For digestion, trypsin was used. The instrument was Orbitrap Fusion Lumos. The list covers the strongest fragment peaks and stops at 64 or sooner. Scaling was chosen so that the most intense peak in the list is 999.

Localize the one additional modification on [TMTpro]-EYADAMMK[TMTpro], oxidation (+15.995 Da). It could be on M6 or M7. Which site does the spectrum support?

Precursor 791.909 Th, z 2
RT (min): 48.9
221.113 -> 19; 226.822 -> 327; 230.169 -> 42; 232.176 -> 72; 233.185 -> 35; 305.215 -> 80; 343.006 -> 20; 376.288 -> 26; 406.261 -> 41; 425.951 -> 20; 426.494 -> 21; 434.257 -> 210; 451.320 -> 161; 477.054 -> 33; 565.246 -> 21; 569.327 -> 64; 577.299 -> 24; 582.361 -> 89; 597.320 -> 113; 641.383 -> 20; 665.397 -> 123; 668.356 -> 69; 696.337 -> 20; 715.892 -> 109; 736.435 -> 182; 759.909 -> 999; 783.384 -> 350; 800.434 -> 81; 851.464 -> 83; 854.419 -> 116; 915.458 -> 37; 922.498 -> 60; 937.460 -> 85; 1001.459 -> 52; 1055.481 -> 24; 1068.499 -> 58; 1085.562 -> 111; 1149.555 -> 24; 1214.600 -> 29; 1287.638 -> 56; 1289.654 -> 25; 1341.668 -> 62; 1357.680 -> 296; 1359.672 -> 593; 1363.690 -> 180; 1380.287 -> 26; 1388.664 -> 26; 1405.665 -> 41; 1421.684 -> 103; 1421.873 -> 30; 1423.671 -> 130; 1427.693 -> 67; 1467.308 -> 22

y2 at 582.361 and b6 at 1001.459 can be explained by M6 but not by M7. The modification resides on M6; written in full, [TMTpro]-EYADAM[Oxidation]MK[TMTpro].

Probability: 0.99
Peaks accounted for: 451.320 (y1); 582.361 (y2); 800.434 (y4); 915.458 (y5); 1149.555 (y7); 434.257 (b1); 597.320 (b2); 668.356 (b3); 783.384 (b4); 854.419 (b5); 1001.459 (b6); 665.397 (y3-CH4SO); 736.435 (y4-CH4SO); 851.464 (y5-CH4SO); 922.498 (y6-CH4SO); 1085.562 (y7-CH4SO); 937.460 (b6-CH4SO); 1068.499 (b7-CH4SO); 406.261 (a1); 569.327 (a2); 759.909 (parent-CH4SO++); 305.215 (cleaved tag)